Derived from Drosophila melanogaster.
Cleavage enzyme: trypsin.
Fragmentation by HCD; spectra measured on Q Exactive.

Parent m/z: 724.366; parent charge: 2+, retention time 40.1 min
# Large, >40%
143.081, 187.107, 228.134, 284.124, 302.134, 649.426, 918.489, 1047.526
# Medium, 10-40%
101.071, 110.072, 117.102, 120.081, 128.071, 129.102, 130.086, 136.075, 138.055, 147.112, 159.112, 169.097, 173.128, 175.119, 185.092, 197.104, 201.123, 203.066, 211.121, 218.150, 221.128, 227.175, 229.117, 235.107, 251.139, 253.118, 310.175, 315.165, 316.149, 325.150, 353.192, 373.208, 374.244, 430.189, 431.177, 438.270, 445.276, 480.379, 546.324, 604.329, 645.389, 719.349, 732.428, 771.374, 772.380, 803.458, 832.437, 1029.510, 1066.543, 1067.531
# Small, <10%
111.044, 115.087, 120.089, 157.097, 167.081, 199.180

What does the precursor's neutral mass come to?
Neutral mass: 1446.717 Da; formula: (m/z − 1.00728) × 2.

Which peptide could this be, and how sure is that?
VSDVEN(+0.98)ASVTAGVAK - 99%

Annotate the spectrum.
129.102 y1-H2O, 130.086 y1-NH3, 147.112 y1, 159.112 a2, 169.097 b2-H2O, 187.107 b2, 201.123 y2-NH3, 218.150 y2, 228.134 int. AGV, 284.124 b3-H2O, 302.134 b3, 374.244 y4, 431.177 int. SDVE, 445.276 y5, 546.324 y6, 645.389 y7, 732.428 y8, 803.458 y9, 918.489 y10, 1029.510 y11-H2O, 1047.526 y11

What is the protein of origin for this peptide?
Protein DEK (Dek, Q8T0D3), residues 25 to 39.

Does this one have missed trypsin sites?
The peptide contains none.